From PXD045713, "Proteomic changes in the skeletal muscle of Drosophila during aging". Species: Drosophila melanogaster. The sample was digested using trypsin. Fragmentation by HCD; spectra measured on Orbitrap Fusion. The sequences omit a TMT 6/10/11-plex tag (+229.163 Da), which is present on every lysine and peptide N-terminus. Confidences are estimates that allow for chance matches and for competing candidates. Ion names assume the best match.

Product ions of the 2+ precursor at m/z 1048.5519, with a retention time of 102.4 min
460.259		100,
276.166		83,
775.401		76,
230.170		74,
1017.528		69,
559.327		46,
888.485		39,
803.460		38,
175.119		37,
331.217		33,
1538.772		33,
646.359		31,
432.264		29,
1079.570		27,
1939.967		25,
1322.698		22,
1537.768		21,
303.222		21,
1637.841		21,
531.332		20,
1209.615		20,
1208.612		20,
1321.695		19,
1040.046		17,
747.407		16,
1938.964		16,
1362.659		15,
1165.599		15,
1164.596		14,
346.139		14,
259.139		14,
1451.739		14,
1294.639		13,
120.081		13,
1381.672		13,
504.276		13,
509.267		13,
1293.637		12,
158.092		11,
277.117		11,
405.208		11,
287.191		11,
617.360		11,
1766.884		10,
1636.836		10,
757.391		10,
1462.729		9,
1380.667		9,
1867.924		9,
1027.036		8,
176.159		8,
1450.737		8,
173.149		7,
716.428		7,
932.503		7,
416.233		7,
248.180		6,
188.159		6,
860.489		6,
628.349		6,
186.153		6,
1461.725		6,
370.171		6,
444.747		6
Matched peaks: 175.119 y1 +R | 276.166 y2 +T | 405.208 y3 +E | 504.276 y4 +V | 617.360 y5 +I | 716.428 y6 +V | 803.460 y7 +S | 932.503 y8 +E | 1079.570 y9 +F | 1208.612 y10 +E | 1321.695 y11 +I | 1450.737 y12 +E | 1537.768 y13 +S | 1636.836 y14 +V | 331.217 b1 +T | 460.259 b2 +E | 559.327 b3 +V | 646.359 b4 +S | 775.401 b5 +E | 888.485 b6 +I | 1017.528 b7 +E | 1164.596 b8 +F | 1293.637 b9 +E | 1380.667 b10 +S | 158.092 y1-NH3 | 259.139 y2-NH3 | 628.349 b4-H2O | 757.391 b5-H2O | 1362.659 b10-H2O | 1461.725 b11-H2O | 303.222 a1 | 432.264 a2 | 531.332 a3 | 747.407 a5 | 860.489 a6 | 277.117 int EF | 120.081 F immonium | 230.170 cleaved tag | 1165.599 b8 M+1 | 1209.615 y10 M+1 | 1294.639 b9 M+1 | 1322.698 y11 M+1 | 1381.672 b10 M+1 | 1462.729 b11-H2O M+1 | 1538.772 y13 M+1
Best candidate: TEVSEIEFESVIVETR
Match probability: 0.99
Modifications: only the fixed ones
Formula: C89[13C]4H151N20[15N]O33
Explained intensity: 84%
Bond coverage: 15 of 15
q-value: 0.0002
From protein: A-kinase anchor protein 200 (Akap200, Q9VLL3)
Residues: 450-465
Species: Drosophila melanogaster
Measured neutral mass: 2095.089 Da
Order not shown by the fragments: none